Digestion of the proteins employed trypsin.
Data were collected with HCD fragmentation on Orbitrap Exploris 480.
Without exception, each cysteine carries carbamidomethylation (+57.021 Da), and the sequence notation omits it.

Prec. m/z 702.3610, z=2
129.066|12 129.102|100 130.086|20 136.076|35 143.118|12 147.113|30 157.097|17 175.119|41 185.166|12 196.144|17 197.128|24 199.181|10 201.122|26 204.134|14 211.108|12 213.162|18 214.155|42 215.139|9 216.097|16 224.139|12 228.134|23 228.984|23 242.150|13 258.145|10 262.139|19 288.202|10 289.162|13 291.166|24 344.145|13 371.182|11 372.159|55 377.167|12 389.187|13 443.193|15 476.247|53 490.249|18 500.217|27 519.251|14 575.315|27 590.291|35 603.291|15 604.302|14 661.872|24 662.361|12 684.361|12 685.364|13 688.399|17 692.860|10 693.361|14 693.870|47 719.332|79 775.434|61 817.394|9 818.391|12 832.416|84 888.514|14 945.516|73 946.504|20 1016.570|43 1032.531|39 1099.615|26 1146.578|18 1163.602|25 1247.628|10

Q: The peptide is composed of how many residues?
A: Number of residues: 13.

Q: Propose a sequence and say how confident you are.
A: GVTNSLIEATENR (firm)

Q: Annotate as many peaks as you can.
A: a2 = 129.10, b2 = 157.10, y1 = 175.12, b3 = 258.15, y2 = 289.16, y4 = 519.25, y5 = 590.29, prec-H2O 2+ = 693.36, y6 = 719.33, y7 = 832.42, y9 = 1032.53, y10 = 1146.58, y11 = 1247.63